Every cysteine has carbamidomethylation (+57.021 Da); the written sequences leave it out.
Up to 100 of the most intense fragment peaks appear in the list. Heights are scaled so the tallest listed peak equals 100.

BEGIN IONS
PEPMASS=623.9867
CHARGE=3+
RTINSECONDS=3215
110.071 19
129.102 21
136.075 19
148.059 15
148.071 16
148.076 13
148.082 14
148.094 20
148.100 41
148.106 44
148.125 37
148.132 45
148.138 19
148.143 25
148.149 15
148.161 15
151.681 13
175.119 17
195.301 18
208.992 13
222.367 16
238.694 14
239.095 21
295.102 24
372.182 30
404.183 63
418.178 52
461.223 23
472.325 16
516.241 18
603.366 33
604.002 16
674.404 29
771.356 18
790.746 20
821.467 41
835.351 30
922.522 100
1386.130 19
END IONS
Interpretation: GM[Oxidation]LHQDHITFAMLLAR
Certainty: 0.90
Next best: none
Modified residues: oxidation on M2
Formula: C82H132N24O22S2
Calculated mass: 1868.9389 Da
Precursor mass error: -0.4 ppm
Share of listed intensity explained: 37%
Cleavages seen: 7 of 15
Source protein: Cytoplasmic dynein 1 heavy chain 1 (DYNC1H1, Q14204)
Organism: Homo sapiens
Neutral mass: 1868.938 Da
Order not shown by the fragments: G1-H7, L13-A15
Matched peaks: H immonium 110.071, y1 175.119, b7^2 418.178, y4 472.325, b9-H2O^2 516.241, y5 603.366, y6 674.404, b7-CH4SO 771.356, y7 821.467, b7 835.351, y8 922.522

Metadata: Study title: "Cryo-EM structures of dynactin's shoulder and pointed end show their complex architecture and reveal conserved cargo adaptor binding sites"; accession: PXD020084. Organism(s): Homo sapiens. Experimental condition: run type: fraction series; material: purified dynactin complex from brain; treatment: BS3 crosslinking; dose: 1.5 mM BS3; time: 2 hours crosslinking at 4 °C; extract: strong cation exchange crosslink enrichment; fraction: SCX fractions 24-27. Digest: trypsin. Instrument = Orbitrap Fusion Lumos.